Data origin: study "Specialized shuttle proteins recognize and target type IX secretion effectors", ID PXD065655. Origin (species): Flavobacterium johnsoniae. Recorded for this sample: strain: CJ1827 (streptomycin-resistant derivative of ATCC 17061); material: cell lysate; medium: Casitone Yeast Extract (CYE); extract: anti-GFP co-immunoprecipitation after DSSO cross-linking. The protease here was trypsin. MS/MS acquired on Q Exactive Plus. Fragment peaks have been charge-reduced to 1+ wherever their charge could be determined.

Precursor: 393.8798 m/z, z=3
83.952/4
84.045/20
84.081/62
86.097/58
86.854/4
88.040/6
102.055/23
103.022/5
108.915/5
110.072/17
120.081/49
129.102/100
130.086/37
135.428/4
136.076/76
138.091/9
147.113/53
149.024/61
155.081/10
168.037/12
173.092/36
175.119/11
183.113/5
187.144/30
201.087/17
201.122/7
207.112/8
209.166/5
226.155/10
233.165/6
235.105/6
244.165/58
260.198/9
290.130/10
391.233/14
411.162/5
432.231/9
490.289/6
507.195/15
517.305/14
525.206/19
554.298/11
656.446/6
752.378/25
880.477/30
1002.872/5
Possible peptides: {"AEVKDFETIK": "firm"}
Modifications: none; Monoisotopic mass: 1178.6183 Da; Precursor error: -0.6 ppm; Explained intensity: 54%
Ions assigned:
- 147.113: y1
- 260.198: y2
- 490.289: y4
- 752.378: y6
- 880.477: y7
- 201.087: b2
- 129.102: y1-H2O
- 130.086: y1-NH3
- 432.231: y7-NH3++
- 173.092: a2
- 84.045: imm(E-H2O)
- 84.081: imm(K-NH3)
- 86.097: imm(L/I)
- 88.040: imm(D)
- 102.055: imm(E)
- 120.081: imm(F)